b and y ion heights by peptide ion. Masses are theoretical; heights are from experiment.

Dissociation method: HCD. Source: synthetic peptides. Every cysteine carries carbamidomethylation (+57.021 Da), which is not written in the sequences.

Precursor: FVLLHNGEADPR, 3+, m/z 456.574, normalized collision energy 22
175.119 | 1 [y1+] / 247.144 | 27 [b2+] / 272.172 | 100 [y2+] / 360.228 | 2 [b3+] / 448.204 | 7 [y8++] / 455.743 | 3 [b8++] / 458.236 | 2 [y4+] / 504.746 | 6 [y9++] / 548.775 | 12 [b10++] / 561.289 | 56 [y10++] /
610.823 | 10 [y11++] / 644.300 | 2 [y6+] / 758.343 | 3 [y7+]

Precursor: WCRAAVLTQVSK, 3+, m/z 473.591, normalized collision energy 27
147.113 | 12 [y1+] / 234.145 | 23 [y2+] / 281.663 | 7 [y5++] / 287.631 | 5 [b4++] / 323.150 | 19 [b5++] / 333.213 | 16 [y3+] / 338.205 | 9 [y6++] / 347.117 | 2 [b2+] / 372.684 | 13 [b6++] / 429.226 | 3 [b7++] /
461.272 | 15 [y4+] / 503.218 | 2 [b3+] / 536.827 | 9 [y10++] / 543.779 | 2 [b9++] / 562.320 | 79 [y5+] / 574.255 | 3 [b4+] / 593.313 | 1 [b10++] / 616.843 | 100 [y11++] / 636.830 | 2 [b11++] / 645.293 | 38 [b5+] /
675.404 | 60 [y6+] / 744.361 | 46 [b6+] / 774.472 | 11 [y7+] / 857.445 | 9 [b7+] / 958.493 | 1 [b8+] / 1086.551 | 2 [b9+]

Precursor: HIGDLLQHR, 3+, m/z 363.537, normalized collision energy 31
156.593 | 4 [y2++] / 175.119 | 41 [y1+] / 251.150 | 35 [b2+] / 308.172 | 4 [b3+] / 312.178 | 33 [y2+] / 333.706 | 2 [y5++] / 419.730 | 2 [y7++] / 423.199 | 100 [b4+] / 440.236 | 62 [y3+] / 536.283 | 39 [b5+] /
553.320 | 19 [y4+] / 649.367 | 4 [b6+] / 666.405 | 4 [y5+] / 781.432 | 2 [y6+] / 838.453 | 5 [y7+]

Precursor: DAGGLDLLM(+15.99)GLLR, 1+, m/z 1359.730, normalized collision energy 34
175.119 | 100 [y1+] / 288.203 | 10 [y2+] / 301.114 | 7 [b4+] / 401.287 | 10 [y3+] / 414.198 | 12 [b5+] / 458.309 | 44 [y4+] / 529.225 | 32 [b6+] / 642.309 | 51 [b7+] / 718.428 | 2 [y6+] / 755.393 | 27 [b8+] /
831.512 | 80 [y7+] / 902.429 | 5 [b9+] / 946.539 | 2 [y8+] / 959.450 | 5 [b10+] / 1072.534 | 2 [b11+] / 1173.666 | 5 [y11+] / 1244.703 | 37 [y12+]

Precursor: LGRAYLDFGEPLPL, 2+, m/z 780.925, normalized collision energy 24
229.155 | 100 [y2+] / 439.292 | 10 [y4+] / 561.783 | 4 [b10++] / 610.309 | 14 [b11++] / 666.851 | 6 [b12++] / 674.398 | 2 [b6+] / 715.377 | 2 [b13++] / 772.424 | 1 [y7+] / 789.425 | 4 [b7+] / 936.494 | 4 [b8+] /
993.515 | 2 [b9+] / 1122.558 | 23 [b10+] / 1332.695 | 55 [b12+]

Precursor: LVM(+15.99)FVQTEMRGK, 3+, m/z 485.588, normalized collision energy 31
147.113 | 22 [y1+] / 204.134 | 5 [y2+] / 213.160 | 50 [b2+] / 246.142 | 6 [y4++] / 310.663 | 2 [y5++] / 360.195 | 23 [b3+] / 360.235 | 10 [y3+] / 361.187 | 9 [y6++] / 425.216 | 12 [y7++] / 474.750 | 21 [y8++] /
491.276 | 43 [y4+] / 507.264 | 15 [b4+] / 548.284 | 38 [y9++] / 606.332 | 11 [b5+] / 620.318 | 38 [y5+] / 621.802 | 100 [y10++] / 671.336 | 35 [y11++] / 721.366 | 84 [y6+] / 734.391 | 2 [b6+] / 849.425 | 82 [y7+] /
948.493 | 41 [y8+] / 1095.562 | 21 [y9+]

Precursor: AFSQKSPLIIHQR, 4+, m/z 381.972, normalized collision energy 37
175.119 | 50 [y1+] / 219.113 | 9 [b2+] / 220.622 | 28 [y3++] / 277.164 | 10 [y4++] / 292.852 | 2 [y7+++] / 303.178 | 37 [y2+] / 333.706 | 5 [y5++] / 390.248 | 3 [y6++] / 438.774 | 10 [y7++] / 440.236 | 95 [y3+] /
482.290 | 3 [y8++] / 553.320 | 100 [y4+] / 666.405 | 67 [y5+] / 779.489 | 24 [y6+] / 876.541 | 27 [y7+] / 963.573 | 12 [y8+] / 1091.668 | 1 [y9+]

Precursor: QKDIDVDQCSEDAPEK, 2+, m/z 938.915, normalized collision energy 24
257.161 | 13 [b2+] / 372.188 | 17 [b3+] / 373.208 | 90 [y3+] / 444.245 | 100 [y4+] / 485.272 | 19 [b4+] / 559.272 | 23 [y5+] / 600.299 | 30 [b5+] / 699.367 | 18 [b6+] / 775.347 | 16 [y7+] / 814.394 | 17 [b7+] /
865.862 | 25 [b15++] / 874.886 | 23 [y15++] / 935.378 | 28 [y8+] / 1063.436 | 54 [y9+] / 1178.463 | 77 [y10+] / 1277.531 | 48 [y11+] / 1392.558 | 58 [y12+] / 1433.585 | 24 [b12+] / 1504.622 | 23 [b13+] / 1505.642 | 45 [y13+] /
1620.669 | 63 [y14+]

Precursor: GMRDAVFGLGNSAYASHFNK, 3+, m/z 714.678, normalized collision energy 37
131.081 | 4 [y2++] / 147.113 | 13 [y1+] / 173.089 | 2 [b3++] / 261.156 | 17 [y2+] / 345.170 | 4 [b3+] / 408.224 | 26 [y3+] / 417.700 | 3 [b8++] / 433.711 | 6 [y7++] / 460.197 | 10 [b4+] / 512.746 | 2 [y9++] /
531.234 | 18 [b5+] / 545.283 | 24 [y4+] / 630.303 | 49 [b6+] / 632.315 | 35 [y5+] / 703.352 | 38 [y6+] / 777.371 | 27 [b7+] / 806.399 | 17 [y15++] / 834.393 | 100 [b8+] / 866.416 | 35 [y7+] / 937.453 | 18 [y8+] /
947.477 | 24 [b9+] / 977.482 | 5 [y18++] / 1004.498 | 30 [b10+] / 1024.485 | 12 [y9+] / 1118.541 | 7 [b11+] / 1138.528 | 5 [y10+] / 1195.549 | 9 [y11+] / 1205.573 | 2 [b12+] / 1276.610 | 3 [b13+]

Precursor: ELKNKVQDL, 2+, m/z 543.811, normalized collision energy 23
132.102 | 7 [y1+] / 243.134 | 13 [b2+] / 247.129 | 24 [y2+] / 371.229 | 4 [b3+] / 375.187 | 23 [y3+] / 420.751 | 15 [b7++] / 422.748 | 63 [y7++] / 474.256 | 9 [y4+] / 478.264 | 100 [b8++] / 479.290 | 78 [y8++] /
485.272 | 7 [b4+] / 602.351 | 10 [y5+] / 613.367 | 8 [b5+] / 712.435 | 17 [b6+] / 716.394 | 45 [y6+] / 840.494 | 10 [b7+] / 844.489 | 35 [y7+] / 955.521 | 3 [b8+]

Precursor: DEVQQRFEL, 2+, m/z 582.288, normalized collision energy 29
132.102 | 11 [y1+] / 245.077 | 100 [b2+] / 261.145 | 2 [y2+] / 344.145 | 16 [b3+] / 378.685 | 5 [b6++] / 408.213 | 2 [y3+] / 410.719 | 5 [y6++] / 452.220 | 2 [b7++] / 460.253 | 9 [y7++] / 472.204 | 3 [b4+] /
516.741 | 3 [b8++] / 564.314 | 16 [y4+] / 600.262 | 2 [b5+] / 692.373 | 40 [y5+] / 756.363 | 12 [b6+] / 820.431 | 63 [y6+] / 903.432 | 9 [b7+] / 919.500 | 26 [y7+] / 1032.474 | 10 [b8+]

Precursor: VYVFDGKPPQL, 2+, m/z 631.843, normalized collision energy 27
132.102 | 2 [y1+] / 263.139 | 100 [b2+] / 357.213 | 2 [y3+] / 362.207 | 24 [b3+] / 451.243 | 3 [y8++] / 454.266 | 77 [y4+] / 500.777 | 4 [y9++] / 509.276 | 2 [b4+] / 566.295 | 1 [b10++] / 582.361 | 2 [y5+] /
624.303 | 2 [b5+] / 639.382 | 23 [y6+] / 754.409 | 38 [y7+] / 809.419 | 1 [b7+] / 901.478 | 72 [y8+] / 1000.546 | 39 [y9+] / 1131.583 | 1 [b10+] / 1163.609 | 3 [y10+]